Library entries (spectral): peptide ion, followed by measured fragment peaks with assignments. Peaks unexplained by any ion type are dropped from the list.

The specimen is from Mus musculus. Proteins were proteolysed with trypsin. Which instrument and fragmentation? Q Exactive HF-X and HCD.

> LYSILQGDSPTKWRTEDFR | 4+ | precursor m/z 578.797
159.0915	18	imm. W
173.1286	66	internal-SI-28
175.1189	16	y1
201.1234	35	internal-SI
242.1505	11	internal-LQ
249.1597	54	a2
277.1539	14	b2
314.2095	6	internal-SIL
322.1873	100	y2
346.1760	17	b3-18
364.1866	8	b3
668.3414	9	y10^2
711.8593	31	y11^2
797.8829	50	y13^2
853.3990	16	y14-17^2
861.9128	29	y14^2
918.4562	28	y15^2
Posterior probability: 99%